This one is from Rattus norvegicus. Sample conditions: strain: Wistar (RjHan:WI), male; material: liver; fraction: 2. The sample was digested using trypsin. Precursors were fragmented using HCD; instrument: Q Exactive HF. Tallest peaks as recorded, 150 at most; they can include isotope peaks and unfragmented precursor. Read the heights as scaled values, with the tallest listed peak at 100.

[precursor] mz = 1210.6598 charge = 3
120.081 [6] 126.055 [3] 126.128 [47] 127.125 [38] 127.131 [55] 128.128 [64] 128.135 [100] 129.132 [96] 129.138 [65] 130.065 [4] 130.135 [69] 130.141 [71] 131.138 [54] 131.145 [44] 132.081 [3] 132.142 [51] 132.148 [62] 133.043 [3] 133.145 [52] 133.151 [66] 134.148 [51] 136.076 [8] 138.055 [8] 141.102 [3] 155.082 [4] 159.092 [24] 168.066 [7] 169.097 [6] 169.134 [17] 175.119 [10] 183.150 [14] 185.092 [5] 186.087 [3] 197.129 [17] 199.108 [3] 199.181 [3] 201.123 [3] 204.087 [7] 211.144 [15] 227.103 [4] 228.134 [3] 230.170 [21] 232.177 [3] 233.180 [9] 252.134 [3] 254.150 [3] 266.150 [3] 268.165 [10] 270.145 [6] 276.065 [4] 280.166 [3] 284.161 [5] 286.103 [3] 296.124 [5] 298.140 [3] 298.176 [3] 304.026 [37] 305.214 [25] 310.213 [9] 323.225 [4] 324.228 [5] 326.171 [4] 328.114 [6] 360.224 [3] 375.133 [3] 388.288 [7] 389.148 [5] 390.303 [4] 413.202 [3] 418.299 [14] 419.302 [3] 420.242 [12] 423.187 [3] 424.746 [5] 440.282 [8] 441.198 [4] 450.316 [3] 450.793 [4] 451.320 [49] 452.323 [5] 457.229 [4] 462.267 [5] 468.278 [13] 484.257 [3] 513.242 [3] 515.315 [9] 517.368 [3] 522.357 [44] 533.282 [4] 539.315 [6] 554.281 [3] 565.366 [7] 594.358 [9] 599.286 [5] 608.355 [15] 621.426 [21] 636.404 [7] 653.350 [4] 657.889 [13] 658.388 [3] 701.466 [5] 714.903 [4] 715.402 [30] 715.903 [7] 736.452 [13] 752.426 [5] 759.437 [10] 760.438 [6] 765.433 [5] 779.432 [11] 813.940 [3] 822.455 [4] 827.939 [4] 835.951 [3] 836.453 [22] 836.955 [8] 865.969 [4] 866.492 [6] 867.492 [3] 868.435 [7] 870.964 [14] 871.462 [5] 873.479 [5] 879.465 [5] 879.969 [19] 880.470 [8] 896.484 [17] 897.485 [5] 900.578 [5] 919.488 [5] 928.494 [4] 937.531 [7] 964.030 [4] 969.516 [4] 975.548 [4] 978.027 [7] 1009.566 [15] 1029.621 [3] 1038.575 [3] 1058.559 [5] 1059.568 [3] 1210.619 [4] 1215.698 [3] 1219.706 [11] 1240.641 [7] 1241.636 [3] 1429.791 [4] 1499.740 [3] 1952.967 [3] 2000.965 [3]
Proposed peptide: (+304.21)-YK(+304.21)EWVDQNSPVLLDDPILC(+57.02)DVAK(+304.21) 99%
Calculated mass: 3628.9633 Da
Precursor error: -1.6 ppm
Cleavages seen: 18 of 22
Measured neutral mass: 3628.958 Da
Ion assignments: y1 at 451.320, y2 at 522.357, y3 at 621.426, y4 at 736.452, y5 at 896.484, y6 at 1009.566, y8 at 1219.706, b1 at 468.278, b2 at 900.578, b2++ at 450.793, b3 at 1029.621, b3++ at 515.315, b4 at 1215.698, b4++ at 608.355, b5++ at 657.889, b6 at 1429.791, b6++ at 715.402, b7++ at 779.432, b8++ at 836.453, b9++ at 879.969, b10++ at 928.494, b11++ at 978.027, y5-NH3 at 879.465, b8-NH3++ at 827.939, b9-H2O++ at 870.964, b10-H2O++ at 919.488, b11-NH3++ at 969.516, a1 at 440.282, int PV-CO at 169.134, int PI-CO at 183.150, int SP at 185.092, int PV at 197.129, int PI at 211.144, int SPV-H2O at 266.150, int C(+57.02)D at 276.065, int SPV at 284.161, int PVL at 310.213, int PIL at 324.228, int DPI at 326.171, int DDP at 328.114, int C(+57.02)DV at 375.133, int LC(+57.02)D at 389.148, int LDDP at 441.198, int LLDD at 457.229, int PILC(+57.02) at 484.257, int PILC(+57.02)D at 599.286, int PVLLDD at 653.350, immonium C(cam) at 133.043, immonium Y at 136.076, immonium W at 159.092, cleaved tag at 305.214, reporter ion at 126.128, reporter ion at 127.125, reporter ion at 127.131, reporter ion at 128.128, reporter ion at 128.135, reporter ion at 129.132, reporter ion at 129.138, reporter ion at 130.135, reporter ion at 130.141, reporter ion at 131.138, reporter ion at 131.145, reporter ion at 132.142, reporter ion at 132.148, reporter ion at 133.145, reporter ion at 133.151, reporter ion at 134.148, y1 13C at 452.323, b5++ 13C at 658.388, b6++ 13C at 715.903, b8++ 13C at 836.955, b9-H2O++ 13C at 871.462, b9++ 13C at 880.470, y5 13C at 897.485